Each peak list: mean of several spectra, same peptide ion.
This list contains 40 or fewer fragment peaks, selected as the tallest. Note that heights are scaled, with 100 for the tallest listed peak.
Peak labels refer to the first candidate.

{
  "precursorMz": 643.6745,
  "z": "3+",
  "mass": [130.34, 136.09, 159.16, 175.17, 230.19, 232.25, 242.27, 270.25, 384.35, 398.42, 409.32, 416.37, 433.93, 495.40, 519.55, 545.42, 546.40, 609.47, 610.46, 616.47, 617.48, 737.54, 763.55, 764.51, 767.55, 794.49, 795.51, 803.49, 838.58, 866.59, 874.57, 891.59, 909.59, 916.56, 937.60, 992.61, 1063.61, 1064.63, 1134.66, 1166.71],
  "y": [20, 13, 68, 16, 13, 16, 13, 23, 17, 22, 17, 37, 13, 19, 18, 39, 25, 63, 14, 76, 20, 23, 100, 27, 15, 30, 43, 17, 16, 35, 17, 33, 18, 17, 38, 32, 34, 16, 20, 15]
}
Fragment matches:
175.17	y1
232.25	y2
416.37	y4
545.42	y5
616.47	y6
763.55	y7
891.59	y8
992.61	y9
1063.61	y10
1134.66	y11
270.25	b2
495.40	b4
609.47	b5
795.51	b6
866.59	b7
433.93	b7++
937.60	b8
1166.71	b10
874.57	y8-NH3
242.27	a2
767.55	a6
838.58	a7
398.42	b6++ or y4-H2O
159.16	imm. W
610.46	b5 isotope
617.48	y6 isotope
764.51	y7 isotope
1064.63	y10 isotope
Candidate: RIPQNWAATQFAEALGR
Confidence: 99%
Modifications: none | Molecular formula: C86H133N27O24 | Matched intensity: 80% | Cleavages seen: 13 of 16

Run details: Sampled organism(s): Zea mays. Fragmentation used: HCD. Fragment masses are of low resolution, good to about 0.5 m/z.